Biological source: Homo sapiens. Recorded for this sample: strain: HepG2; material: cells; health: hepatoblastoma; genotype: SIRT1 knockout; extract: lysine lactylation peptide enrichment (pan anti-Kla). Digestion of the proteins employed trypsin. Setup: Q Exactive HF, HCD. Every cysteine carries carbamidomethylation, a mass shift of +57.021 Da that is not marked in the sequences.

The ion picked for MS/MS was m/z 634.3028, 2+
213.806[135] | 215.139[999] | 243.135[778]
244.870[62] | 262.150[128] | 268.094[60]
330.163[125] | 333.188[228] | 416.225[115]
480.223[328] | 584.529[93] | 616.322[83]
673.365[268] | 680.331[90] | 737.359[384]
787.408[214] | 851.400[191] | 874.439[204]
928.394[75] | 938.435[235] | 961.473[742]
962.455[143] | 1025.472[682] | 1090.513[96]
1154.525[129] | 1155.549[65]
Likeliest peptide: LESSNGK(lac)M(ox)ASR (0.90)
Theoretical neutral mass: 1266.5874 Da
Intensity explained: 89%
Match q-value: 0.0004
Protein match: Putative RNA-binding protein Luc7-like 1 (LUC7L, Q9NQ29)
Position in protein: 351-361
Species: Homo sapiens
Neutral mass: 1266.591 Da
Peak assignments: 215.139 a2 | 243.135 b2 | 262.150 y2 | 330.163 b3 | 333.188 y3 | 416.225 y4-CH4SO | 480.223 y4 | 673.365 y6-CH4SO | 680.331 y5 | 737.359 y6 | 787.408 y7-CH4SO | 851.400 y7 | 874.439 y8-CH4SO | 938.435 y8 | 961.473 y9-CH4SO | 1025.472 y9 | 1090.513 y10-CH4SO | 1154.525 y10